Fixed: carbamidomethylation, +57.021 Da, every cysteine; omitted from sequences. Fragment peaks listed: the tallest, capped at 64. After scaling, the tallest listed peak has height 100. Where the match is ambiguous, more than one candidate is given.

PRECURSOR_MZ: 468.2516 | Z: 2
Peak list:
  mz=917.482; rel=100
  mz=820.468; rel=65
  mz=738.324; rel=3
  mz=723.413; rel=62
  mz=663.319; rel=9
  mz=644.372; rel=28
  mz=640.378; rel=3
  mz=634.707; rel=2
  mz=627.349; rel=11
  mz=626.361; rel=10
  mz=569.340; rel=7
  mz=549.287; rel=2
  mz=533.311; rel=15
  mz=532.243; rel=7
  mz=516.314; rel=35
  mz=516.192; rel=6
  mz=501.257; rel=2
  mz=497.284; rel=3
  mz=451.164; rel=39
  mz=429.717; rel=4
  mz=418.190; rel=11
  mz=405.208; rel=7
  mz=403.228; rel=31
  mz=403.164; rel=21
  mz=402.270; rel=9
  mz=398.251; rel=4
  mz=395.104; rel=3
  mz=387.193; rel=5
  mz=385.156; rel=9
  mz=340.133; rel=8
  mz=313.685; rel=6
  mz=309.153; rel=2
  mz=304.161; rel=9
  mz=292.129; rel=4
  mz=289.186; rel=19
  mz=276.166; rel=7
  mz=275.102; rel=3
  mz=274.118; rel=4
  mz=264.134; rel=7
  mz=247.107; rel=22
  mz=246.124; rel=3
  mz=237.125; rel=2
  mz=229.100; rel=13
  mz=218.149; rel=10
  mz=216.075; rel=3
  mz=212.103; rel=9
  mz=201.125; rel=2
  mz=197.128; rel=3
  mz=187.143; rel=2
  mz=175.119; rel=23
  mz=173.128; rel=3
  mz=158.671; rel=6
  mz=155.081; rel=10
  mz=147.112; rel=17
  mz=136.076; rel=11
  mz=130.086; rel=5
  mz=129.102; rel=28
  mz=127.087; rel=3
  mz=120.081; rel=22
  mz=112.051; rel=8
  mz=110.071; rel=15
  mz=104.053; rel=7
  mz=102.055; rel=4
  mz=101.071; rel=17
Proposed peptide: QYQIVER (0.99)
Mods: none | Chemical formula: C41H66N12O13 | Monoisotopic mass: 934.4872 Da | Precursor mass error: +1.5 ppm | Matched intensity: 27% | Observed mass: 934.489 Da | Stretches of unproven order: Q1-Y2
Fragment ions: 101.071 is a1, 102.055 is imm. E, 136.076 is imm. Y, 175.119 is y1, 264.134 is a2, 274.118 is b2-H2O, 275.102 is b2-NH3, 292.129 is b2, 304.161 is y2, 313.685 is y5-H2O(2+), 403.164 is b3-NH3, 403.228 is y3, 516.314 is y4, 626.361 is y5-H2O, 627.349 is y5-NH3, 644.372 is y5

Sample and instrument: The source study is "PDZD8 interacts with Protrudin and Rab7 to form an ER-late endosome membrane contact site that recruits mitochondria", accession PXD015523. The sample material stems from Homo sapiens. Recorded for this sample: strain: HCT116; material: cells; treatment: DSP crosslinking; extract: immunoprecipitation, on-bead tryptic digest. Digestion of the proteins employed trypsin. Spectra were acquired on Q Exactive Plus. The peak lists were processed by MaxQuant, which moves fragments of known charge to their 1+ m/z.